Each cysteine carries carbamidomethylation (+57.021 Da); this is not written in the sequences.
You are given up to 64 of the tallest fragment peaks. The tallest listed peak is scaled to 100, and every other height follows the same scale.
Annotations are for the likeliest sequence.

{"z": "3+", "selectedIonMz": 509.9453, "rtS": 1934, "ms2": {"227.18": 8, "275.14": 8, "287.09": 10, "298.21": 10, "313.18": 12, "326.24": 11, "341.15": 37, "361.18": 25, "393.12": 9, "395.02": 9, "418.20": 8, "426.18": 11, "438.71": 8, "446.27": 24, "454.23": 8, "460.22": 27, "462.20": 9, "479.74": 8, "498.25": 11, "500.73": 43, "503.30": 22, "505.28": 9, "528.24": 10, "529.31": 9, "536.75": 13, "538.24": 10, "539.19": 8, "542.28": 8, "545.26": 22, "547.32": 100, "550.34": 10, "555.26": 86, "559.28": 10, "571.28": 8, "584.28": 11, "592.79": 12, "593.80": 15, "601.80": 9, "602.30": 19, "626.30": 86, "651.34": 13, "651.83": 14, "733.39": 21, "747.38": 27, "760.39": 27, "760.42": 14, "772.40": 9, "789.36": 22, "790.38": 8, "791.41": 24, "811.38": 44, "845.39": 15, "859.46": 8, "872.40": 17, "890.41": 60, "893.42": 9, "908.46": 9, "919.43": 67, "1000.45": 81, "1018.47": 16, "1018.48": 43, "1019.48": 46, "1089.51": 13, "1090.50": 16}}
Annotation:
mz,ion
555.26,y5
626.30,y6
1000.45,y9-18
890.41,y8
500.73,y9-18(2+)
361.18,y3
545.26,y10(2+)
789.36,y7
872.40,y8-18
1018.47,y9
1090.50,y10 iso1
536.75,y10-17(2+)
1089.51,y10
651.34,y12(2+)
592.79,y11-18(2+)
326.24,b3
498.25,y4
538.24,y5-17
601.80,y11(2+)
227.18,b2
Top hit: LLVLAQTYAGHADR, probability 0.99
Modified residues: none
Chemical formula: C68H110N20O20
Error: -4.2 ppm
Intensity explained: 41%
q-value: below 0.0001
Source protein: Uncharacterized protein (CCNA_01260, A0A0H3C639)
Location: 186-199
Species: Caulobacter vibrioides

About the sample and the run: Biological source: Caulobacter vibrioides NA1000. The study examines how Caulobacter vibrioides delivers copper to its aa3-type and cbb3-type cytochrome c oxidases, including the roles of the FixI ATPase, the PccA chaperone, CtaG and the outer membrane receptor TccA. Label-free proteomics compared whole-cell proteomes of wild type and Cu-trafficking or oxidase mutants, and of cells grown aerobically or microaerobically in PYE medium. The sample: strain: NA1000; material: whole cells. Cleavage enzyme: trypsin. Measurements were performed with timsTOF Pro as the instrument.